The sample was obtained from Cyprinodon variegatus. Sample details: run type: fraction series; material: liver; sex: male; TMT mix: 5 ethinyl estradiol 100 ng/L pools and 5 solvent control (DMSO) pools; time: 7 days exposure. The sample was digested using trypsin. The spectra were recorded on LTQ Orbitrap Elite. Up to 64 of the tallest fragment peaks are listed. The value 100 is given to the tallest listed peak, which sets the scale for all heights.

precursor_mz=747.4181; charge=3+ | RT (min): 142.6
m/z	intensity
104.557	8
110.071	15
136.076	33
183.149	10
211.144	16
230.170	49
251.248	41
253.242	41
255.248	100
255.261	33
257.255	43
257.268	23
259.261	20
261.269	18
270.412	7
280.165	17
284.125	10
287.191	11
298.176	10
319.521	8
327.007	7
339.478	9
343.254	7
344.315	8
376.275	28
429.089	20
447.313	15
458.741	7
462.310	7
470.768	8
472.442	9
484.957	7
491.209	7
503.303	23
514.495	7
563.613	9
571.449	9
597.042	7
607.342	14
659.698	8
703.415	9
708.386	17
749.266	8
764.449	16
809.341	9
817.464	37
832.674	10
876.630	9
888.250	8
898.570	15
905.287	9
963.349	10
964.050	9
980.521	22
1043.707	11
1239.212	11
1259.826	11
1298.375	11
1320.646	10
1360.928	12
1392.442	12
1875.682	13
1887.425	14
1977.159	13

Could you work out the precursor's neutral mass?
2239.232 Da; that is (m/z − 1.00728) times 3.

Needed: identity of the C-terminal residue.
That is lysine (K).

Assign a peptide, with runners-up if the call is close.
[+229.1629]-SVSISNYPLSAALTC[+57.0215]AK[+229.1629]
Probability correct: 0.99
Also possible: none found

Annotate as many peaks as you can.
230.170 cleaved tag | 817.464 b6 | 136.076 Imm-Y | 376.275 y1 | 503.303 b3 | 980.521 b7 | 708.386 y4 | 447.313 y2 | 607.342 y3 | 703.415 b5

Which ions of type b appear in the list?
b3, b5, b6 and b7.

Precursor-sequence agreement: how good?
theoretical_mz=747.4169; error=+1.6 ppm.